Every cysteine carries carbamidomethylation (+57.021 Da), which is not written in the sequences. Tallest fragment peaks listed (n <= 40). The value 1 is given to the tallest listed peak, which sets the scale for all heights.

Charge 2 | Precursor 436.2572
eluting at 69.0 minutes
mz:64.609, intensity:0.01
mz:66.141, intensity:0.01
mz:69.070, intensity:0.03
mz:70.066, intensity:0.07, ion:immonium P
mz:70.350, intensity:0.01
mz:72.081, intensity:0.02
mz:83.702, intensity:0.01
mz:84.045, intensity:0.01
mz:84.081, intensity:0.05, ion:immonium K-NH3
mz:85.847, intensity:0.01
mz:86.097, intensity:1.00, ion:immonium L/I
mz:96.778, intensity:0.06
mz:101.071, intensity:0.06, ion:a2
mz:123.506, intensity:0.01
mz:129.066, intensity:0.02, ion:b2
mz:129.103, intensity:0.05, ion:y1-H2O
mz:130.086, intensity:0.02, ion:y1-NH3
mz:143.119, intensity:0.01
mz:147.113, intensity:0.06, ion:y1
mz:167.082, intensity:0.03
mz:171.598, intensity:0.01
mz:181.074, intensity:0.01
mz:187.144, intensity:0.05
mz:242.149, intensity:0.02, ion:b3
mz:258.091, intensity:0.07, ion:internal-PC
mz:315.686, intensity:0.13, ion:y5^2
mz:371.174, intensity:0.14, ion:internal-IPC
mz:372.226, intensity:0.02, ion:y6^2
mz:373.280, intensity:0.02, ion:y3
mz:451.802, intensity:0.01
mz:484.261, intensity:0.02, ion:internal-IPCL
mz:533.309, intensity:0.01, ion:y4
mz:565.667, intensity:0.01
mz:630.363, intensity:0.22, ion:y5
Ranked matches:
1. GAIPCLLK (99%)
PTMs: only the fixed ones
Chemical formula: C39H70N10O10S
Calculated monoisotopic mass: 870.4997 Da
Matched intensity: 85%
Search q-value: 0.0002
From protein: Phosphoribosylformylglycinamidine synthase subunit PurL (purL, P12042)
Position in protein: 732-739
Neutral mass: 870.500 Da

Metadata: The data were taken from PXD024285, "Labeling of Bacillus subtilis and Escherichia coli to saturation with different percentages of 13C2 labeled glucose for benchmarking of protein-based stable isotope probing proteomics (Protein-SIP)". Species listed for the study: Escherichia coli and Bacillus subtilis subsp. subtilis 6051-HGW. Sample conditions: strain: ATCC 6051; material: cells; medium: Bacillus minimal medium with glucose; treatment: glucose-2-13C labeling; dose: 0% 13C2 glucose (natural abundance). Proteins were subjected to digestion with trypsin. Fragmentation: HCD; instrument: Q Exactive Plus.